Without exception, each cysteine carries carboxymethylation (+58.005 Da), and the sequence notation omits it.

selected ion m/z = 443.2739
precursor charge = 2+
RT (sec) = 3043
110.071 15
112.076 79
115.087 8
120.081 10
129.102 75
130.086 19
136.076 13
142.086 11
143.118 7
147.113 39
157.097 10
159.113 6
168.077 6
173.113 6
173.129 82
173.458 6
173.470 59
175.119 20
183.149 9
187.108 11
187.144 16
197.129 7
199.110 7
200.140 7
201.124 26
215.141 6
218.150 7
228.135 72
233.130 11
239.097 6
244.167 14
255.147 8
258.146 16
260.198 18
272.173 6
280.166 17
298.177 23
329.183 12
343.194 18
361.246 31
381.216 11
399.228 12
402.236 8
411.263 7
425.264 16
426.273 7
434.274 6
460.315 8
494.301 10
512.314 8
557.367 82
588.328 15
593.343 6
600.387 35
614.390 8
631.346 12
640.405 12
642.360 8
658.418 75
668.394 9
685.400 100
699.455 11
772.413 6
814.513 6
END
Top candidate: AK(+27.99)TPVTLK
Confidence in the match: about even
Other candidates: (+27.99)-AKTPVTLK (about even)
Positional isomers that this scan does not fully resolve.
Protein's organism: Homo sapiens | Observed mass: 884.533 Da
Fragment annotation (first sequence): 129.102 = y1-H2O, 130.086 = y1-NH3, 147.113 = y1, 200.140 = a2, 228.135 = b2, 260.198 = y2, 280.166 = int. TPV-H2O, 298.177 = int. TPV, 329.183 = b3, 361.246 = y3, 399.228 = int. TPVT, 411.263 = int. PVTL, 434.274 = parent-H2O(2+), 460.315 = y4, 557.367 = y5, 640.405 = y6-H2O, 658.418 = y6, 814.513 = y7

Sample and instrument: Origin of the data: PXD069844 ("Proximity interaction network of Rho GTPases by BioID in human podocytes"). Source species: Homo sapiens. Recorded for this sample: material: immortalized podocytes, streptavidin pulldown; treatment: BioID bait Cdc42; genotype: wild type. The proteins were cleaved with trypsin. Analysis was carried out on Orbitrap Fusion.